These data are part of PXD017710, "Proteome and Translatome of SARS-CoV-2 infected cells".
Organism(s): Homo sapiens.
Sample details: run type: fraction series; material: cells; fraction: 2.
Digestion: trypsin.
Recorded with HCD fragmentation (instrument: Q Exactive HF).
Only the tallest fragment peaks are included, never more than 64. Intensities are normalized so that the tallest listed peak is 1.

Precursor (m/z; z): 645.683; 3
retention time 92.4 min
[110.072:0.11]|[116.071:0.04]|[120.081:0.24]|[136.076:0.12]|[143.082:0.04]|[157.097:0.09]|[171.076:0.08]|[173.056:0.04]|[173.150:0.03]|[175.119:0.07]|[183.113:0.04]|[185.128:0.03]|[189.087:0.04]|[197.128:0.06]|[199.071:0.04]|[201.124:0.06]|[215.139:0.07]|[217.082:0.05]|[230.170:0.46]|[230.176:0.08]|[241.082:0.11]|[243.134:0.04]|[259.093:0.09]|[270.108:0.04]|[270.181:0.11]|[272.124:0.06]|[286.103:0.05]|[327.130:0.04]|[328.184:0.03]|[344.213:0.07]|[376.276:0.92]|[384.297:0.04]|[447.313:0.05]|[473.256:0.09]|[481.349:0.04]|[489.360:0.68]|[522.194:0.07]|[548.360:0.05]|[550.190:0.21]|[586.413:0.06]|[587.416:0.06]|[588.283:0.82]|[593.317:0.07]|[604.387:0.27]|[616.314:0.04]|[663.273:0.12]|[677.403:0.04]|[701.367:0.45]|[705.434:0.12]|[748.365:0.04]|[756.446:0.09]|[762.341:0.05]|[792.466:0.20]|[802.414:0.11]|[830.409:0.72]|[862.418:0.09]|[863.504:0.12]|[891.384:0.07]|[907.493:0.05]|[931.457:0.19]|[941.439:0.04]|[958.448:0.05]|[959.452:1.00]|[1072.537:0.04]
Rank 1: (tmt)-NEDLEEIASTDLK(tmt) (very strong)
Formula: C77[13C]8H141N17[15N]2O31
Calculated mass: 1934.0250 Da
Matched intensity: 72%
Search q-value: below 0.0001
Protein match: Immunoglobulin-binding protein 1 (IGBP1, P78318)
Residues: 65-77
Observed mass: 1934.027 Da
Marked peaks:
171.076: internal ST-H2O
185.128: internal IA
189.087: internal ST
199.071: internal TD-H2O
215.139: internal LE-CO
217.082: internal TD
230.170: whole tag
241.082: internal EE-H2O
243.134: internal LE
259.093: internal EE
344.213: b1
376.276: y1
473.256: b2
489.360: y2
588.283: b3
604.387: y3
701.367: b4
705.434: y4
792.466: y5
802.414: a5
830.409: b5
863.504: y6
931.457: a6
941.439: b6-H2O
959.452: b6
1072.537: b7